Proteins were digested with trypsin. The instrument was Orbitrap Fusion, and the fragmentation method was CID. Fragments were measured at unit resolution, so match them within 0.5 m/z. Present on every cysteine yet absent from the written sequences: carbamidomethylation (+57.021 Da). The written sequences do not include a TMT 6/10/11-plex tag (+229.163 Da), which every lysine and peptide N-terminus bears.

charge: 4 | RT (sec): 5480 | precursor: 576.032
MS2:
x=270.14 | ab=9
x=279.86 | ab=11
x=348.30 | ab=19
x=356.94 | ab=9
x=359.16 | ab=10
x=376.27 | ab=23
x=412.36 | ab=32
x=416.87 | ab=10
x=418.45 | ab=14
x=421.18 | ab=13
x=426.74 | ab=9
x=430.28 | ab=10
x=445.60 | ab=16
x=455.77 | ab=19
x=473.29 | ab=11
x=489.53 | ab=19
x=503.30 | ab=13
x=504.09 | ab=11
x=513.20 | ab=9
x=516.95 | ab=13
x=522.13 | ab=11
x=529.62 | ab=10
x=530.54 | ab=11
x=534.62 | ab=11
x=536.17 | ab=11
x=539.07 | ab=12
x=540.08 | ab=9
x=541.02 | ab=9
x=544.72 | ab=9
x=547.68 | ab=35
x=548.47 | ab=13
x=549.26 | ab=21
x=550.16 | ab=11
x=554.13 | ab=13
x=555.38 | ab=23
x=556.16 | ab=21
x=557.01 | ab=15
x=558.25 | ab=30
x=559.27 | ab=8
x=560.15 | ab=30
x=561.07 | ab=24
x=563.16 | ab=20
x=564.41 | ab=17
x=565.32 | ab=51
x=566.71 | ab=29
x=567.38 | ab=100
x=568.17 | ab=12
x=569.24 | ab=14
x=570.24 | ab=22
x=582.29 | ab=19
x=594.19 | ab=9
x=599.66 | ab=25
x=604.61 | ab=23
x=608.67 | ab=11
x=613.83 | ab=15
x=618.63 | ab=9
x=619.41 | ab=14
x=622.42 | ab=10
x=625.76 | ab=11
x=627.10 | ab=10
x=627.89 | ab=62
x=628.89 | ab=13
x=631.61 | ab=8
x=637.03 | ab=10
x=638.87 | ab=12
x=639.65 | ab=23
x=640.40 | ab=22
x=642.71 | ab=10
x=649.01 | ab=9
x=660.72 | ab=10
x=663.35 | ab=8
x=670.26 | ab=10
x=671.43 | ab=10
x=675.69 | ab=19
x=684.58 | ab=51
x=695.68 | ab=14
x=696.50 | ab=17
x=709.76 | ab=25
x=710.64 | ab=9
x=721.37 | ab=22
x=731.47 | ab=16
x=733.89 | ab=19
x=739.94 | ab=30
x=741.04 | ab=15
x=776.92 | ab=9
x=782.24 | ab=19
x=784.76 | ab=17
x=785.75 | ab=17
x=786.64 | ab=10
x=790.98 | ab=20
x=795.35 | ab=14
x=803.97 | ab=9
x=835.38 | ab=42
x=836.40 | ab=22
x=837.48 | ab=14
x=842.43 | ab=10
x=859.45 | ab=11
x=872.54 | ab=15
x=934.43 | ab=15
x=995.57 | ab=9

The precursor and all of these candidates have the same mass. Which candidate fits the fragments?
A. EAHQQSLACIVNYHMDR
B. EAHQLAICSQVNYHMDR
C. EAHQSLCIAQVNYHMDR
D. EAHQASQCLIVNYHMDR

A, namely EAHQQSLACIVNYHMDR. Match counts for b and y ions: 29 for A, 21 for B, 22 for C and 23 for D.

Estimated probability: 0.99
Fragment ions: b(3) = 567.38, b(9)++ or b(14)+++ = 627.89, b(10)++ = 684.58, y(6) = 835.38, b(8)++ = 547.68, b(5)++ or b(2)-H2O = 412.36, y(12)++ = 739.94, y(4) = 558.25, y(5) = 721.37, y(6) isotope = 836.40, b(12)++ = 790.98, b(11)++ = 733.89, y(11)++ = 696.50, b(13)++ = 872.54, y(7) = 934.43, y(3) = 421.18, b(1) = 359.16, b(2) = 430.28, y(13)++ = 803.97, y(4) isotope = 559.27